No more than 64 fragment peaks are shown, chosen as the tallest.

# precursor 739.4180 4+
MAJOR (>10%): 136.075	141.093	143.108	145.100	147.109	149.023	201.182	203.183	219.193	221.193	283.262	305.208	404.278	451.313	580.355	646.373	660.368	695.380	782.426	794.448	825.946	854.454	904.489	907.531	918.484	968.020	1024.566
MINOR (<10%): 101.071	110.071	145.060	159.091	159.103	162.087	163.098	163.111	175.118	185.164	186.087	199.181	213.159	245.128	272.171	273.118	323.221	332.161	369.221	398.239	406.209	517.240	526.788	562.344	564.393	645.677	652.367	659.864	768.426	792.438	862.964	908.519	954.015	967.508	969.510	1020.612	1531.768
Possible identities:
1. [+304.2054]-VNTNYRPGLPFSGQVLLVDEK[+304.2054] (0.99)
Elemental formula: C120[13C]14H216N34[15N]2O38
Mass error: -2.0 ppm
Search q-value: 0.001
Observed mass: 2953.643 Da
Fragment annotation:
Q immonium 101.071
Y immonium 136.075
int(SG) 145.060
int(VL-CO) 185.164
int(GQ) 186.087
int(VL) 213.159
int(PF) 245.128
int(SGQ) 273.118
intact tag 305.208
int(GQVL) 398.239
b1 404.278
y1 451.313
int(PFSGQ) 517.240
b6^2 526.788
y2-H2O 562.344
y2 580.355
b9^2 660.368
y3 695.380
b11^2 782.426
y4 794.448
b12^2 825.946
b13^2 854.454
y5 907.531
b14^2 918.484
b15^2 968.020
y6 1020.612
b16^2 1024.566

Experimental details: Recorded for this sample: organism: Mus musculus; strain: C57BL/6; material: circulating small extracellular vesicles from blood; extract: ultracentrifugation-purified small extracellular vesicles, tryptic peptides; diet: control diet and high fat diet samples mixed (iTRAQ). Peptides were produced with trypsin as the protease. Acquisition instrument: Q Exactive.